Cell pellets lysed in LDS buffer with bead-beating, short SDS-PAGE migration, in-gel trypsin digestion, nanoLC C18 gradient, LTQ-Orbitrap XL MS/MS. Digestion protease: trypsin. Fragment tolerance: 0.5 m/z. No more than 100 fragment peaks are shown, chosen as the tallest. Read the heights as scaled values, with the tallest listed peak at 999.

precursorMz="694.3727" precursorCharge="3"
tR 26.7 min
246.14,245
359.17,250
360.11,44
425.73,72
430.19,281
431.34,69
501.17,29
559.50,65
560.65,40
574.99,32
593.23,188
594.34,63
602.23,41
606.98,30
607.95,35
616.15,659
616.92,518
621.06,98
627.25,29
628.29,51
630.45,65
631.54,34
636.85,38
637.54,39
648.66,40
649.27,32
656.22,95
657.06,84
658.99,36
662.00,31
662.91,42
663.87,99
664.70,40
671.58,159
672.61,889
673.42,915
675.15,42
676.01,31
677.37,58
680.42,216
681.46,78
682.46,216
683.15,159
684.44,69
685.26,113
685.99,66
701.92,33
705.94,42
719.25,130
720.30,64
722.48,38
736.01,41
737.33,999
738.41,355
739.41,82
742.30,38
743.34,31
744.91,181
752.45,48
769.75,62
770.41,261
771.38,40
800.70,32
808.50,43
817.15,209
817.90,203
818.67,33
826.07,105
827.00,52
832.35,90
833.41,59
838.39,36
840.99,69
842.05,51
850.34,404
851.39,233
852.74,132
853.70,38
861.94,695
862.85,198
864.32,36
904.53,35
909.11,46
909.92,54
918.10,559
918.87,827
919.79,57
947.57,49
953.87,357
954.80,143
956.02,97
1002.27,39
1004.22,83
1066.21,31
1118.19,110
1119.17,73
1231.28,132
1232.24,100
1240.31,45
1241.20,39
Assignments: 246.14 y2, 359.17 y3, 430.19 y4, 593.23 y5, 680.42 y6, 737.33 y7, 850.34 y8, 621.06 y11^2+, 656.22 y12^2+, 705.94 y13^2+, 770.41 b8, 616.15 b12^2+, 672.61 b13^2+, 744.91 b15^2+, 861.94 b17^2+, 918.87 b18^2+, 953.87 b19^2+, 719.25 y7-H2O, 832.35 y8-H2O, 663.87 b13-H2O^2+, 360.11 y3 iso1, 431.34 y4 iso1, 594.34 y5 iso1, 681.46 y6 iso1, 738.41 y7 iso1, 771.38 b8 iso1, 851.39 y8 iso1
Best hit: VASGENLVAYNILGSYAIAR - high
Molecular formula: C93H149N25O29; Theoretical neutral mass: 2080.0953 Da; Matched intensity: 54%; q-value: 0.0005